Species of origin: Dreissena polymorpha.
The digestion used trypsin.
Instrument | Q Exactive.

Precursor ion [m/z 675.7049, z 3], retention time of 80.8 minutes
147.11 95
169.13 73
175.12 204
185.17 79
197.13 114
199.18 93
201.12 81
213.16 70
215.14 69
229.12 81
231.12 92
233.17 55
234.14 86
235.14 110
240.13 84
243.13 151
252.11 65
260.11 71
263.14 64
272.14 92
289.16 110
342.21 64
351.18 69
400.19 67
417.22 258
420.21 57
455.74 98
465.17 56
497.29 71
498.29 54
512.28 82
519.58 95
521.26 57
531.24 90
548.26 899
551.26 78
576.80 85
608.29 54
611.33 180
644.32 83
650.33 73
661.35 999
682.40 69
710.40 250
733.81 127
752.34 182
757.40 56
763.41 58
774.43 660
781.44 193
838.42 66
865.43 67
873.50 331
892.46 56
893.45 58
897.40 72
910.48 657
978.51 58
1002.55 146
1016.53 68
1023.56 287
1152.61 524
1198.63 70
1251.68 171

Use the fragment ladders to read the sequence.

Precursor (3+) at m/z 675.7049: neutral mass 2024.093 Da.

y series (read from the C-terminus; start 19.018, water plus a proton):
y1 175.12: +156.10 = R
y2 289.16: +114.04 = N
y3 417.22: +128.06 = Q
y4 548.26: +131.04 = M
y5 661.35: +113.09 = L/I
y6 774.43: +113.08 = L/I
y7 873.50: +99.07 = V
y8 1002.55: +129.05 = E
Whole peptide (MH+) minus the last y ion: 1022.55 = a stretch that the mass alone does not identify

b series, read from the N-terminus, starting from a proton (1.007):
b? 611.33: +610.32 = a stretch that the mass alone does not identify
b? 710.40: +99.07 = V
b? 781.44: +71.04 = A
b? 910.48: +129.04 = E
b? 1023.56: +113.08 = L/I
b? 1152.61: +129.05 = E
b? 1251.68: +99.07 = V

Result: {610.32}VAELEVLLMQNR, incomplete where a mass is shown. Read L as L or I.

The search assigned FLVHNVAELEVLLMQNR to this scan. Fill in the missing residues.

610.32: FLVHN, 610.323 by calculation
The whole peptide comes to 2024.088 Da, against 2024.093 measured.

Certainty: 0.99
Annotation: 175.12 (y(1)); 185.17 (internal LV-28); 201.12 (internal EV-28); 213.16 (internal LV); 215.14 (internal EL-28); 229.12 (internal EV); 233.17 (a(2)); 243.13 (internal EL); 252.11 (internal HN); 260.11 (internal MQ); 272.14 (y(2)-17); 289.16 (y(2)); 351.18 (internal VHN); 400.19 (y(3)-17); 417.22 (y(3)); 455.74 (b(8)(2+)); 512.28 (b(9)(2+)); 531.24 (y(4)-17); 548.26 (y(4)); 576.80 (b(10)(2+)); 611.33 (b(5)); 644.32 (y(5)-17); 661.35 (y(5)); 682.40 (a(6)); 710.40 (b(6)); 757.40 (y(6)-17); 774.43 (y(6)); 781.44 (b(7)); 873.50 (y(7)); 893.45 (b(8)-17); 910.48 (b(8)); 1002.55 (y(8)); 1023.56 (b(9)); 1152.61 (b(10)); 1251.68 (b(11))